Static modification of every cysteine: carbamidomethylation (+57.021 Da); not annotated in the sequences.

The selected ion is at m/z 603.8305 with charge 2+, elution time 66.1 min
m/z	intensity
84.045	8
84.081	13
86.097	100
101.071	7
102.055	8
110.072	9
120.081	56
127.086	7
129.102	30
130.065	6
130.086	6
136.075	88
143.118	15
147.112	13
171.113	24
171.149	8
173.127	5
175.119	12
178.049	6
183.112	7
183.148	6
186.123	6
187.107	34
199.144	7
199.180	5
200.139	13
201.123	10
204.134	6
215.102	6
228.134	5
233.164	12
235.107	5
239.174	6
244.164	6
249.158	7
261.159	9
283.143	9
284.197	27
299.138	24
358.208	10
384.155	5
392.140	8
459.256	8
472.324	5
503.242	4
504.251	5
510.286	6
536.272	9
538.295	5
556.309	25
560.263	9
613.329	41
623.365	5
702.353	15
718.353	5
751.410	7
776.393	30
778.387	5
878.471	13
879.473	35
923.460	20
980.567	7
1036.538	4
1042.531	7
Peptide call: GLLFYGPPGTGK
How sure: confident
Calculated mass: 1205.6445 Da; Precursor error: +1.6 ppm; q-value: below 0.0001; Observed mass: 1205.646 Da
Fragment assignments: 86.097: Imm-L/I, 136.075: Imm-Y, 120.081: Imm-F, 613.329: y7, 187.107: y2-NH3, 776.393: y8, 129.102: y1-H2O, 284.197: b3, 556.309: y6, 171.113: b2, 923.460: y9, 143.118: a2, 147.112: y1, 84.081: Imm-K-NH3, 233.164: int(LF-CO), 261.159: int(LF), 459.256: y5, 1042.531: b11-H2O, 204.134: y2, 186.123: y2-H2O, 130.086: y1-NH3, 538.295: y6-H2O, 1036.538: y10

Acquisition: organism=Nasonia vitripennis. Proteins were proteolysed with trypsin. Run on Q Exactive HF.